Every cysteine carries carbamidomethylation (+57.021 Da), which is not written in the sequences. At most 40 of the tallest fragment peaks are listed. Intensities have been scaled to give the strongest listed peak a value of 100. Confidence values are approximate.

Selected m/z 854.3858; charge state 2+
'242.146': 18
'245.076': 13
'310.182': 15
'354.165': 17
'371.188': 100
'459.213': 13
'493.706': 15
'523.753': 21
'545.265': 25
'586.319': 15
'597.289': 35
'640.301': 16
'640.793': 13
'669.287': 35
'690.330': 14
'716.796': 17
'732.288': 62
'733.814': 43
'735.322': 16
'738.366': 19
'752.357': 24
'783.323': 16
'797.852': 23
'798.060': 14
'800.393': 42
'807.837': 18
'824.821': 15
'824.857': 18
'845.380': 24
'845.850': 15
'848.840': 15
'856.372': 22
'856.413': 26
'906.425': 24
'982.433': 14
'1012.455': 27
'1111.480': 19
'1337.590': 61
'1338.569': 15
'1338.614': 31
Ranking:
1. IQEPEEETANQEYK | confident, 99%
Modified residues: none
Monoisotopic mass: 1706.7635 Da
Mass error: -3.8 ppm
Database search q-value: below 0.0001
Source protein: Palladin (PALLD, Q8WX93)
Position in protein: 947-960
Precursor neutral mass: 1706.757 Da
Termini: one end was not made by the enzyme
Ions assigned: 310.18 y2; 752.36 y6; 982.43 y8; 1111.48 y9; 1337.59 y11; 669.29 y11++; 733.81 y12++; 797.85 y13++; 242.15 b2; 371.19 b3; 597.29 b5; 735.32 y6-NH3; 354.17 b3-NH3; 845.38 p-H2O++

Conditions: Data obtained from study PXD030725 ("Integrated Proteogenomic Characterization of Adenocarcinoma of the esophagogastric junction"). Taxonomy: Homo sapiens. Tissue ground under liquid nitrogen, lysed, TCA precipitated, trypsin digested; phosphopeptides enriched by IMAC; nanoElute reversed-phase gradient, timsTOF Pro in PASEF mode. Sample details: material: esophagogastric junction tissue. Peptides were produced with trypsin as the protease.